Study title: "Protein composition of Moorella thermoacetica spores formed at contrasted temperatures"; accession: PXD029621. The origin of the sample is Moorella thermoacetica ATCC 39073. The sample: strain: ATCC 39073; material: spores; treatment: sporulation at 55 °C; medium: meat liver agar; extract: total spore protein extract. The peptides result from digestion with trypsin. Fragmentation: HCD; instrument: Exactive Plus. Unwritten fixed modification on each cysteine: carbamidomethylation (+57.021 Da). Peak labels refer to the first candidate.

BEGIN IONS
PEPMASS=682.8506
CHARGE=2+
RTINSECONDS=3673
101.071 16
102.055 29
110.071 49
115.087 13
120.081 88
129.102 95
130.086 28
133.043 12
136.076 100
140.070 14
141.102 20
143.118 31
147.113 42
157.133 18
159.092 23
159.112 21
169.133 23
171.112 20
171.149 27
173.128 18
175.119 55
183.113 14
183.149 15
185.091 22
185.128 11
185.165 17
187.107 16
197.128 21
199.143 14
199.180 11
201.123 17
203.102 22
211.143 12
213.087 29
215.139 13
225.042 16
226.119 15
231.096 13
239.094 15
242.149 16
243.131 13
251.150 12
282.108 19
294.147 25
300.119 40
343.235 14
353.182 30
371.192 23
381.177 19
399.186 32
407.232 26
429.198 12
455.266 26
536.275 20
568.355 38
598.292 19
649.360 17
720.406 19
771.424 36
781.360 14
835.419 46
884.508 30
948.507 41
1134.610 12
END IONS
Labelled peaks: 129.102: y1-H2O, 835.419: y7, 147.113: y1, 948.507: y8, 300.119: b3-H2O, 771.424: y7-CH4SO, 399.186: b4-H2O, 884.508: y8-CH4SO, 102.055: a1, 213.087: b2-H2O, 130.086: y1-NH3, 407.232: y3, 294.147: y2, 203.102: a2, 536.275: y4, 720.406: y6, 649.360: y5, 343.235: y3-CH4SO, 231.096: b2, 1134.610: y10, 429.198: int DALE
Leading candidate: ETSVLDALELM[+15.9949]K (0.99)
PTMs: oxidation on M11
Molecular formula: C58H101N13O22S
Precursor mass error: -2.8 ppm
Intensity explained: 38%
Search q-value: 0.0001
Precursor neutral mass: 1363.687 Da
Order not shown by the fragments: E1-T2, S3-V4